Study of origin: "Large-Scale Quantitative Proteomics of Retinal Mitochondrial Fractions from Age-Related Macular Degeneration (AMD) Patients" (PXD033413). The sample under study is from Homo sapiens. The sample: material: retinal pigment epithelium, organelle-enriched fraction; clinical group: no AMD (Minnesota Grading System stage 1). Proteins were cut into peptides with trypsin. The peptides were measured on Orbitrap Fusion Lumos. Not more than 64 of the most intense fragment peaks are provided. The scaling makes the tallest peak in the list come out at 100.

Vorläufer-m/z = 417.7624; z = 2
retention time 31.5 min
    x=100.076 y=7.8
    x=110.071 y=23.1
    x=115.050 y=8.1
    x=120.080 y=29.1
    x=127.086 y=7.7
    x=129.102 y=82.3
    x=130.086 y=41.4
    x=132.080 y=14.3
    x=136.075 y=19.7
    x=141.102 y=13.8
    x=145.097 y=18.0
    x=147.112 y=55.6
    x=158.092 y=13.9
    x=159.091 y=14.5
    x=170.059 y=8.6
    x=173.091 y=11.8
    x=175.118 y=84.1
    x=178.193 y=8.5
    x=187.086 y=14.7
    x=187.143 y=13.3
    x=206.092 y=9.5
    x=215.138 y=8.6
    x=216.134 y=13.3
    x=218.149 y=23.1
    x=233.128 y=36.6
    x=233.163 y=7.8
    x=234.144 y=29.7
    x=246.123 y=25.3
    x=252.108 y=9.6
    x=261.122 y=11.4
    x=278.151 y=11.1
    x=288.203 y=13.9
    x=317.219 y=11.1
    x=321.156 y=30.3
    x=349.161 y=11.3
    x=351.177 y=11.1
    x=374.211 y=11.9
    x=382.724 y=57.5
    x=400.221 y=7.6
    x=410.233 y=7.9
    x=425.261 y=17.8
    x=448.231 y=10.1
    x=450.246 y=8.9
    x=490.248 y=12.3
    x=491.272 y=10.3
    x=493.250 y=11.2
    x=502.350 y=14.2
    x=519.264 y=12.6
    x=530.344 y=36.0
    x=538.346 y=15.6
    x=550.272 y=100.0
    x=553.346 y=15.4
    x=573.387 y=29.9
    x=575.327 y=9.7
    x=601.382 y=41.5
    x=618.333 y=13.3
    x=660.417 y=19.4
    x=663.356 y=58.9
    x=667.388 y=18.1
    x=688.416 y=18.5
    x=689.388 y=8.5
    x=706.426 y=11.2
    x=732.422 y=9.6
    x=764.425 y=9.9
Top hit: RFILASK [likely, 65%]
Assigned peaks: 120.080 = imm F; 129.102 = y1-H2O+; 130.086 = y1-NH3+; 147.112 = y1+; 216.134 = y2-H2O+; 234.144 = y2+; 502.350 = a4+; 530.344 = b4+; 573.387 = a5+; 601.382 = b5+; 660.417 = a6+; 688.416 = b6+
Probable second peptide in the scan: ATLGGNFR (2+, m/z 418.22): 173.091 = b2+; 175.118 = y1+; 400.221 = b5+; 493.250 = y4+; 550.272 = y5+; 663.356 = y6+